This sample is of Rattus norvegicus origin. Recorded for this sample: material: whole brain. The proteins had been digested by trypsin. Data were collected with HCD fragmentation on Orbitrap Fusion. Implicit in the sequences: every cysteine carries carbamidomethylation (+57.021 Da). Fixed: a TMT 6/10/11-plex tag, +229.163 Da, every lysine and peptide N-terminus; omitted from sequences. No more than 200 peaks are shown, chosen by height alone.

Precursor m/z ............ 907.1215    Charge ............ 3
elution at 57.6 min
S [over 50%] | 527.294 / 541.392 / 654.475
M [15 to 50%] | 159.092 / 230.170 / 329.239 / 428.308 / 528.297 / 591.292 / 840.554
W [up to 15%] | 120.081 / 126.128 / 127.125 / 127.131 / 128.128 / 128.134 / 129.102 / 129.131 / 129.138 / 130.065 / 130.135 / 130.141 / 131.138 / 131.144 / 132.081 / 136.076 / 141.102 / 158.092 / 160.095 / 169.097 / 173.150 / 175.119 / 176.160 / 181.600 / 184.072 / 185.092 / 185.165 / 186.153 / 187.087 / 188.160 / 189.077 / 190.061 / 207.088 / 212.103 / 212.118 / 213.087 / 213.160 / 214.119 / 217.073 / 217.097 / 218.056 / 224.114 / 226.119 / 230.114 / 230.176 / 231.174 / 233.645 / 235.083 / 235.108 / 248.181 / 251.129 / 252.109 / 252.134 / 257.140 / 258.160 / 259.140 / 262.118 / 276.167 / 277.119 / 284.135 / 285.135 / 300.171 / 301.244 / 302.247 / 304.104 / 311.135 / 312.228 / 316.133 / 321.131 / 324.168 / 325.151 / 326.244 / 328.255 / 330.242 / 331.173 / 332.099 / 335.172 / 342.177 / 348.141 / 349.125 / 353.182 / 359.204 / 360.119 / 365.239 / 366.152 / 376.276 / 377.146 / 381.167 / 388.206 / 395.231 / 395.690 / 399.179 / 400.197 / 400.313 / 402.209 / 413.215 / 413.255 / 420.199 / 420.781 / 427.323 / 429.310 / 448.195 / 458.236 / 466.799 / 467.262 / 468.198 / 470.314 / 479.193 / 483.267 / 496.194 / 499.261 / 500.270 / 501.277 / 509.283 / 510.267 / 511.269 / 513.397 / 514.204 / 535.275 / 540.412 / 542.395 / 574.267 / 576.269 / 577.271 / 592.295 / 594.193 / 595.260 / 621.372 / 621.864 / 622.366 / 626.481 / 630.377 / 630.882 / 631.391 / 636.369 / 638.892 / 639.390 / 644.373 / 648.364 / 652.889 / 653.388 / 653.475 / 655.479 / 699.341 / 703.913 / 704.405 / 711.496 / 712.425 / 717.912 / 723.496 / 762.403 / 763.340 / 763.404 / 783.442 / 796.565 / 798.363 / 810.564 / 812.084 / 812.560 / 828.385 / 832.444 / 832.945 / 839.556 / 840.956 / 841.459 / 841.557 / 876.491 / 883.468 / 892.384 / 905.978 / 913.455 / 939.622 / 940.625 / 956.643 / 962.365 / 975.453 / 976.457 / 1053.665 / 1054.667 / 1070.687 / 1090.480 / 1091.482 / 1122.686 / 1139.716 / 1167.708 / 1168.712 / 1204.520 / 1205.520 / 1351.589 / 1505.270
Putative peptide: VVLLWVNNHFNDFEGDPAM(ox)TR
Confidence: firm
Alternative assignments: none
Molecular formula: C120[13C]4H184N31[15N]O35S | Precursor mass error: -0.0 ppm | Matched intensity: 78% | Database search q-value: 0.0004 | Measured neutral mass: 2718.343 Da
What each peak is: 175.12 [y1], 276.17 [y2], 212.10 [y3++], 591.29 [y5], 763.34 [y7], 892.38 [y8], 329.24 [b1], 428.31 [b2], 541.39 [b3], 654.48 [b4], 840.55 [b5], 939.62 [b6], 1053.67 [b7], 1167.71 [b8], 652.89 [b9++], 783.44 [b11++], 840.96 [b12++], 158.09 [y1-NH3], 259.14 [y2-NH3], 359.20 [y3-CH4SO], 527.29 [y5-CH4SO], 574.27 [y5-NH3], 699.34 [y7-CH4SO], 828.39 [y8-CH4SO], 975.45 [y9-CH4SO], 1090.48 [y10-CH4SO], 1204.52 [y11-CH4SO], 1351.59 [y12-CH4SO], 644.37 [b9-NH3++], 717.91 [b10-NH3++], 832.44 [b12-NH3++], 301.24 [a1], 400.31 [a2], 513.40 [a3], 626.48 [a4], 812.56 [a5], 1139.72 [a8], 141.10 [internal PA-CO], 169.10 [internal PA], 185.09 [internal DP-CO], 185.17 [internal VL-CO], 213.09 [internal DP], 213.16 [internal VL], 214.12 [internal VN], 224.11 [internal NH-CO], 252.11 [internal NH], 257.14 [internal HF-CO], 262.12 [internal FN], 277.12 [internal FE], 285.14 [internal HF], 300.17 [internal LW], 316.13 [internal PAM(ox)], 326.24 [internal VLL], 366.15 [internal NNH], 377.15 [internal FND], 399.18 [internal NHF], 400.20 [internal WVN], 413.26 [internal LLW], 514.20 [internal HFND], 120.08 [imm. F], 159.09 [imm. W], 230.17 [cleaved tag], 126.13 [reporter ion], 127.13 [reporter ion], 127.13 [reporter ion], 128.13 [reporter ion], 128.13 [reporter ion], 129.13 [reporter ion], 129.14 [reporter ion], 130.14 [reporter ion], 130.14 [reporter ion], 131.14 [reporter ion], 131.14 [reporter ion], 160.10 [imm. W iso1], 231.17 [cleaved tag iso1], 302.25 [a1 iso1], 330.24 [b1 iso1], 429.31 [b2 iso1], 528.30 [y5-CH4SO iso1], 542.40 [b3 iso1], 592.30 [y5 iso1], 653.39 [b9++ iso1], 655.48 [b4 iso1], 832.95 [b12-NH3++ iso1], 841.46 [b12++ iso1], 841.56 [b5 iso1], 940.63 [b6 iso1], 976.46 [y9-CH4SO iso1], 1054.67 [b7 iso1], 1091.48 [y10-CH4SO iso1], 1168.71 [b8 iso1], 1205.52 [y11-CH4SO iso1]